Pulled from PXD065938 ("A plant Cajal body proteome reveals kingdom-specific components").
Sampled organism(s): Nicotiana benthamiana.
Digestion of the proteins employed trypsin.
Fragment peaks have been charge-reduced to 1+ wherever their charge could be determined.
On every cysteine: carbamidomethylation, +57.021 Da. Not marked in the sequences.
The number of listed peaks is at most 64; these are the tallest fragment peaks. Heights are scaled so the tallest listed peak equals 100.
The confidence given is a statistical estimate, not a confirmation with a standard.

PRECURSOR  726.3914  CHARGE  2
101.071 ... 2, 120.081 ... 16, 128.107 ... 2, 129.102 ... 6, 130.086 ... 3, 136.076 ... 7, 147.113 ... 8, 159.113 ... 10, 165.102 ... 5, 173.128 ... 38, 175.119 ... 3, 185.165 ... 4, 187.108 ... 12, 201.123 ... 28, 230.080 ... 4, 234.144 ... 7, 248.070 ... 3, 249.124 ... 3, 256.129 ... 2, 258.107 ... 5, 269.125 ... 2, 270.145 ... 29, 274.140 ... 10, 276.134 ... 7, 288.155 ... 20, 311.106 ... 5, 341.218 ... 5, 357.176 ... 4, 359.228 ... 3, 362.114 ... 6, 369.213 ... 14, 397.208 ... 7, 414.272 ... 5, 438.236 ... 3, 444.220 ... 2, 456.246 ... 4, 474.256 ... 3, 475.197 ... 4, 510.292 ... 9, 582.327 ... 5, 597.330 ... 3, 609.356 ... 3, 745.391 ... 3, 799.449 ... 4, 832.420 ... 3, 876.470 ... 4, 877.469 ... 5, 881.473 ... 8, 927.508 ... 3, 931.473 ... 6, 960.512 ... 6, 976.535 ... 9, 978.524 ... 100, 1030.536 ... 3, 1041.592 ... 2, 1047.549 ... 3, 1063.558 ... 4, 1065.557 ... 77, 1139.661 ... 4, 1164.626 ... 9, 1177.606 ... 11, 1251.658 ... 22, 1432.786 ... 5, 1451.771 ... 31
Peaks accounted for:
147.113,y1 +K
234.144,y2 +S
397.208,y3 +Y
510.292,y4 +L
609.356,y5 +V
881.473,y8 +GNT
978.524,y9 +P
1065.557,y10 +S
1164.626,y11 +V
1251.658,y12 +S
201.123,b2 +SL
288.155,b3 +S
474.256,b5 +VS
129.102,y1-H2O
130.086,y1-NH3
960.512,y9-H2O
1047.549,y10-H2O
270.145,b3-H2O
369.213,b4-H2O
456.246,b5-H2O
173.128,a2
1451.771,parent
159.113,internal-SV-CO
187.108,internal-SV
256.129,internal-SVS-H2O
269.125,internal-PGN
274.140,internal-SVS
582.327,internal-PGNTVL
136.076,Imm-Y
Suggested sequence: SLSVSPGNTVLYSK (confidence 99%)
Mods: none
Precursor error: +1.0 ppm
Explained intensity: 75%
Bonds covered: 10 of 13
Precursor neutral mass: 1450.768 Da